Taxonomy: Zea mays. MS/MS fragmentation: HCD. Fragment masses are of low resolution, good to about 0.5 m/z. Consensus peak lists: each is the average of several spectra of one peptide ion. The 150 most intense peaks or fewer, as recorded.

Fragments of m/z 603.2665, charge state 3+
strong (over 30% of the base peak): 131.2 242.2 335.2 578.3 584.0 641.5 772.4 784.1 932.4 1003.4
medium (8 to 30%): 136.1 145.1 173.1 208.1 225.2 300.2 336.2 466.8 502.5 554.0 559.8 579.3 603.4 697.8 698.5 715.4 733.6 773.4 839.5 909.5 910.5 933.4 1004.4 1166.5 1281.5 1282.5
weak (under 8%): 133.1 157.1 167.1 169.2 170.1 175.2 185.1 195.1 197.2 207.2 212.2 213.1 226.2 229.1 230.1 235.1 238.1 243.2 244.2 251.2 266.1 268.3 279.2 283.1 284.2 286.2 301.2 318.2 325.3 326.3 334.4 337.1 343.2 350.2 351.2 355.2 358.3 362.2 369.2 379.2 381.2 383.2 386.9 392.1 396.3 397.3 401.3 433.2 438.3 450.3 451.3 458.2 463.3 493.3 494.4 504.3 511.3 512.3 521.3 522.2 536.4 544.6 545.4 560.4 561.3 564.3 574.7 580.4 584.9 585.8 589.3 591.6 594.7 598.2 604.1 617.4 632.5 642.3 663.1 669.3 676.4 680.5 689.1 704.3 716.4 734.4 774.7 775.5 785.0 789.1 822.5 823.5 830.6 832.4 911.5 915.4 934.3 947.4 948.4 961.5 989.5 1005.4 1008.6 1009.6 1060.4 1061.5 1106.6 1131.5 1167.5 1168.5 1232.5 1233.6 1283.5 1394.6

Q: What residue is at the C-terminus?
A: R, arginine.

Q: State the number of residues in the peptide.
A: 16 amino acid residues.

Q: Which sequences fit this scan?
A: LQTALDYAC[+57.0215]GHGADC[+57.0215]R
Conf.: firm, 99%

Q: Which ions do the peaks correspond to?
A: 175.2 [y1]; 335.2 [y2]; 450.3 [y3]; 521.3 [y4]; 578.3 [y5]; 715.4 [y6]; 772.4 [y7]; 932.4 [y8]; 466.8 [y8²⁺]; 1003.4 [y9]; 502.5 [y9²⁺]; 1166.5 [y10]; 584.0 [y10²⁺]; 1281.5 [y11]; 641.5 [y11²⁺]; 1394.6 [y12]; 697.8 [y12²⁺]; 733.6 [y13²⁺]; 784.1 [y14²⁺]; 242.2 [b2]; 343.2 [b3]; 225.2 [b2-NH3]; 325.3 [b3-H2O]; 396.3 [b4-H2O]; 136.1 [imm Y]; 522.2 [y4+i]; 579.3 [y5+i]; 716.4 [y6+i]; 773.4 [y7+i]; 933.4 [y8+i]; 1004.4 [y9+i]; 1167.5 [y10+i]; 1282.5 [y11+i]